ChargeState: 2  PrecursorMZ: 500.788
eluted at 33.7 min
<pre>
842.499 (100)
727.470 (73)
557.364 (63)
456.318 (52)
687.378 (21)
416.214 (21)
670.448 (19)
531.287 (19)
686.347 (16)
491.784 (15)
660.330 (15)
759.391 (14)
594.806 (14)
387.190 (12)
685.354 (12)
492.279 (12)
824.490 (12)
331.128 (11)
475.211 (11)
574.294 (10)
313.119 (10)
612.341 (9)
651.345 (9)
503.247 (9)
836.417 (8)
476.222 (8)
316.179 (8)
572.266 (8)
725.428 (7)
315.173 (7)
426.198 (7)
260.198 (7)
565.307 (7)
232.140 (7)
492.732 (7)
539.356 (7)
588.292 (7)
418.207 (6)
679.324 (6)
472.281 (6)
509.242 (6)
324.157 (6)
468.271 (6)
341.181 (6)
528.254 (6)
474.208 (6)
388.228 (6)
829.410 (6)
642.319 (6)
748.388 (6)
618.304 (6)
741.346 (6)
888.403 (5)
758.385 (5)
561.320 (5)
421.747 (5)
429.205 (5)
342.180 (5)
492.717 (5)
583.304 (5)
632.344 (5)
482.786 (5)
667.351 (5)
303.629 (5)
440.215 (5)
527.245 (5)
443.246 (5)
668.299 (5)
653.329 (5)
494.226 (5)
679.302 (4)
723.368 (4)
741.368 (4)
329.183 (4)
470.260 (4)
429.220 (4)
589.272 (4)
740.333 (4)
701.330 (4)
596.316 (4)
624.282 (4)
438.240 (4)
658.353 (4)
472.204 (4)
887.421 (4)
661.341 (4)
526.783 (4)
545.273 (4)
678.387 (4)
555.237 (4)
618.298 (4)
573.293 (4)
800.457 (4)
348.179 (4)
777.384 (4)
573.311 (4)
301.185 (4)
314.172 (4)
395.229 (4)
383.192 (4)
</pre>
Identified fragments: 260.198 is y2+; 456.318 is y4+; 557.364 is y5+; 670.448 is y6+; 727.470 is y7+; 842.499 is y8+; 421.747 is y8++; 472.281 is y9++; 331.128 is b4+; 642.319 is b7+; 741.368 is b8+; 539.356 is y5-H2O+; 824.490 is y8-H2O+; 313.119 is b4-H2O+; 426.198 is b5-H2O+; 527.245 is b6-H2O+; 723.368 is b8-H2O+; 491.784 is precursor-H2O++; 492.279 is precursor-NH3++; 387.190 is internal-TDGL
Top hit: GTDGLTPVIK
Reliability: very strong
Formula: C44H77N11O15; Calculated monoisotopic mass: 999.5601 Da; Intensity explained: 45%; Backbone bonds with an ion: 8 of 9; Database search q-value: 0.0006; Measured neutral mass: 999.561 Da; Residues the ladder does not order: I9-K10

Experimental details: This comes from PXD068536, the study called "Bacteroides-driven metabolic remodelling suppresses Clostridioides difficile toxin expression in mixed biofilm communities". Biological source: Phocaeicola dorei CL02T00C15. Recorded for this sample: strain: CL02T00C15; medium: SAB+ broth. Peptides were produced with trypsin as the protease. Note that the instrument was timsTOF Pro.